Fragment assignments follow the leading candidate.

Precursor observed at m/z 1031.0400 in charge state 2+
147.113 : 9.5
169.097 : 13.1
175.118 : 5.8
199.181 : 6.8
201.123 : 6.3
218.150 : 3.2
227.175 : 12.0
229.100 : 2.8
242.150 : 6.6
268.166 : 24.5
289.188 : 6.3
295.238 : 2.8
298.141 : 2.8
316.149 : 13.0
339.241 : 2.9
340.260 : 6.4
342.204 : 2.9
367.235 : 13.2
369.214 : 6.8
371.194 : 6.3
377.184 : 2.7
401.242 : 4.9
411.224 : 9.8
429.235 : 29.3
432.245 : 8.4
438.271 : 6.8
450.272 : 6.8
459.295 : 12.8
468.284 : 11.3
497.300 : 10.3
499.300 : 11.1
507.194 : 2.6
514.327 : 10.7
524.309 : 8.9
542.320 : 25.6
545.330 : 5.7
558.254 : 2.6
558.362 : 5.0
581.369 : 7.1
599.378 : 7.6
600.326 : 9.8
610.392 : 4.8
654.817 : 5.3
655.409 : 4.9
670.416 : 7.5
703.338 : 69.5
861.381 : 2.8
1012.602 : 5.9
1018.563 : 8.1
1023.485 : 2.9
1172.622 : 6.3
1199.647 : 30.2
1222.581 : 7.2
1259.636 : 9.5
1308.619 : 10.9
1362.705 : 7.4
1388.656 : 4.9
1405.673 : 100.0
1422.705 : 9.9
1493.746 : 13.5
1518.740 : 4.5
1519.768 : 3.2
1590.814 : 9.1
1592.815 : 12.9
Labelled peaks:
| m/z | ion |
|---|---|
| 147.113 | y1 +K |
| 218.150 | y2 +A |
| 289.188 | y3 +A |
| 459.295 | y5 +GL |
| 558.362 | y6 +V |
| 1172.622 | y11 |
| 1259.636 | y12 +S |
| 1422.705 | y13 +Y |
| 1493.746 | y14 +A |
| 1592.815 | y15 +V |
| 201.123 | b2 +VT |
| 369.214 | b4 +PA |
| 468.284 | b5 +V |
| 1405.673 | y13-NH3 |
| 703.338 | y13-NH3++ |
| 450.272 | b5-H2O |
| 169.097 | PA internal |
| 242.150 | GLA internal |
| 268.166 | PAV internal |
| 342.204 | EIV internal |
| 367.235 | PAVV internal |
| 438.271 | PAVVA internal |
Top candidate: VTPAVVAYSENEEIVGLAAK as its M+1 isotope (90%)
Modifications: none
Elemental formula: C92H150N22O31
Share of listed intensity explained: 51%
Backbone bonds with an ion: 12 of 19
Species: Homo sapiens
Order taken from the database: V1-T2, P3-A4, E10-I14, G16-L17

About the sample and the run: Taxon: Homo sapiens. Sample details: material: erythroid cells differentiated from umbilical cord blood; fraction: SCX fraction 4; method: label-free, Q Exactive. The enzyme used for digestion was trypsin. The spectra were recorded with HCD fragmentation.